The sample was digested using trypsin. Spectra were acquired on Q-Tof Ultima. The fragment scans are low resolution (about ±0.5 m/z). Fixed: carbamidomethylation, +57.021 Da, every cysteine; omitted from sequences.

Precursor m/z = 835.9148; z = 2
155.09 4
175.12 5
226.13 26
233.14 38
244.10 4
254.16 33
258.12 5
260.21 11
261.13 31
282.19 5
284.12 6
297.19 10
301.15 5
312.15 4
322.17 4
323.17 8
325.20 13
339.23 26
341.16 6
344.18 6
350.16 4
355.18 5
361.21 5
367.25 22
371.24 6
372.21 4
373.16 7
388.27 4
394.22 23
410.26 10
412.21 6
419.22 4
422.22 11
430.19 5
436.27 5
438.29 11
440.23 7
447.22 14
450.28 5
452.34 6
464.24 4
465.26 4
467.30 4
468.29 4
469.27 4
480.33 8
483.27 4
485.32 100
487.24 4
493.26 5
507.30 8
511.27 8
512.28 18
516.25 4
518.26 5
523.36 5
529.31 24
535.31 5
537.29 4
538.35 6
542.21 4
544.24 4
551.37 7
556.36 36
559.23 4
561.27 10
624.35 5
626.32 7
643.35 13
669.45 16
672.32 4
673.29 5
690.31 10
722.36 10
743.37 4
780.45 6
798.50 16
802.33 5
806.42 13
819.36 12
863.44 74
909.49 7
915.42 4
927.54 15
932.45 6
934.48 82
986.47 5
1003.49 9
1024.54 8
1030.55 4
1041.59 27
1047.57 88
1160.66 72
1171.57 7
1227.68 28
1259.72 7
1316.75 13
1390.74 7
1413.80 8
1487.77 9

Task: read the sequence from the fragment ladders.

A neutral mass of 1669.815 Da follows from the precursor at m/z 835.9148 with charge 2+.

For the y series, read from the C-terminus and start from water plus a proton (19.018):
y1 175.12: +156.10 = R
y2 361.21: +186.09 = W
y4 529.31: +168.10 = perhaps A + P (order unknown)
y5 643.35: +114.04 = N
y6 806.42: +163.07 = Y
y7 863.44: +57.02 = G
y8 934.48: +71.04 = A
y9 1047.57: +113.09 = L/I
y10 1160.66: +113.09 = L/I
y11 1259.72: +99.06 = V
y12 1316.75: +57.03 = G
y13 1413.80: +97.05 = P
Last y ion to MH+: 257.02 = perhaps A + W, or C(+57.02) + P, or E + K/Q, or R + T (order unknown)

Reading from the N-terminal end, the b series starts at a proton (1.007):
b(n) 258.12: +257.11 = perhaps A + W, or C(+57.02) + P, or E + K/Q, or R + T (order unknown)
b(n) 355.18: +97.06 = P
b(n) 412.21: +57.03 = G
b(n) 511.27: +99.06 = V
b(n) 624.35: +113.08 = L/I

What the steps support is [257.11 Da]PGVLLAGYN[168.10 Da]WR; they leave the rest open. L = Leu or Ile.

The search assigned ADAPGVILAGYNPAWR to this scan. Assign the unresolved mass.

ADA weighs 257.101, for the gap of 257.11.
PA weighs 168.090, for the gap of 168.10.
The peptide's calculated mass is 1669.858 Da.

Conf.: confident
Matched peaks: 175.12 is y1, 258.12 is b3, 344.18 is y2-NH3, 355.18 is b4, 361.21 is y2, 394.22 is b5-H2O, 412.21 is b5, 483.27 is a6, 493.26 is b6-H2O, 511.27 is b6, 512.28 is y4-NH3, 529.31 is y4, 624.35 is b7, 626.32 is y5-NH3, 643.35 is y5, 780.45 is a9, 806.42 is y6, 863.44 is y7, 934.48 is y8, 1030.55 is y9-NH3, 1047.57 is y9, 1160.66 is y10, 1259.72 is y11, 1316.75 is y12, 1413.80 is y13